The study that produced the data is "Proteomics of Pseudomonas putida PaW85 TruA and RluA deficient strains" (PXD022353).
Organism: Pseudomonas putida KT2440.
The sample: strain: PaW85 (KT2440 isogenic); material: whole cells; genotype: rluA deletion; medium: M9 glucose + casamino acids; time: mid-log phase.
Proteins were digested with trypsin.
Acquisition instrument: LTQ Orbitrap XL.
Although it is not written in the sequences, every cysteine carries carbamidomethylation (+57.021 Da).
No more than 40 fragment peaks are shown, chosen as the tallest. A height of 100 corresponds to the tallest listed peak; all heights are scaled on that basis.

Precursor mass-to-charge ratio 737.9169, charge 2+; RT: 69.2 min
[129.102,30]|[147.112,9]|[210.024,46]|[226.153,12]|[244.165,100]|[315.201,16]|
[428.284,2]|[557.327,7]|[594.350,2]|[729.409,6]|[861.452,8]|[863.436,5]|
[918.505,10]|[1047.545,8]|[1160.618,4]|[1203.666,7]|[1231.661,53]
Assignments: 147.112 y1 +K, 244.165 y2 +P, 315.201 y3 +A, 428.284 y4 +I, 557.327 y5 +E, 918.505 b7, 1047.545 b8 +E, 1160.618 b9 +I, 1231.661 b10 +A, 129.102 y1-H2O, 226.153 y2-H2O, 1203.666 a10
Putative peptide: LKEIYRN[+0.9840]EIAPK (80%); else LKEIYR[+0.9840]NEIAPK (5%); else something else (15%)
The peaks do not settle the modification site.
Measured neutral mass: 1473.819 Da